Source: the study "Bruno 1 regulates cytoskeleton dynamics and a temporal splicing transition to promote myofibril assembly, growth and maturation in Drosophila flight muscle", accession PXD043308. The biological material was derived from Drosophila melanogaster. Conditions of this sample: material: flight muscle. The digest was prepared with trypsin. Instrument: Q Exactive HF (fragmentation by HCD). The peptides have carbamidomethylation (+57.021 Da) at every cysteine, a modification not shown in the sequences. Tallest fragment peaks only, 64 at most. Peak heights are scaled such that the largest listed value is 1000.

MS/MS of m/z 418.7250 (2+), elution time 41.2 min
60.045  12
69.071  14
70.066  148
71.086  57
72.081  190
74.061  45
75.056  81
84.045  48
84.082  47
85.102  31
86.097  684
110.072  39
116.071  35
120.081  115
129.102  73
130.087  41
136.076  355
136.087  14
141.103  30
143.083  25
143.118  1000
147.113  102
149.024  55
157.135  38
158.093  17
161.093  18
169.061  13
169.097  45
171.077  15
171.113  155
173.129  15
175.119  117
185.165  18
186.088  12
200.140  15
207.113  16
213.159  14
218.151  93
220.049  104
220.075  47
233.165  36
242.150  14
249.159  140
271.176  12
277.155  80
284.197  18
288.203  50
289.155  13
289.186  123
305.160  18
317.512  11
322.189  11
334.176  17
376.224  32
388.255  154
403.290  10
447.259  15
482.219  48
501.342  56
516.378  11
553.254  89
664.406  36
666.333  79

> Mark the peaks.
y1+ = 175.119; y2+ = 322.189; y3+ = 482.219; y4+ = 553.254; y5+ = 666.333; b2+ = 171.113; b3+ = 284.197; y1-NH3+ = 158.093; y2-NH3+ = 305.160; a2+ = 143.118; int VI-CO = 185.165; int VI = 213.159; V immonium = 72.081; L/I immonium = 86.097; F immonium = 120.081

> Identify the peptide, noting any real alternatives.
  AVIACFR (0.98)
Another precursor seems to contribute: GIYIVAAK, charge 2, m/z 417.76; its peaks: y1+ = 147.113; y2+ = 218.151; y3+ = 289.186; b3+ = 334.176; y4+ = 388.255; b4+ = 447.259; y5+ = 501.342; y6+ = 664.406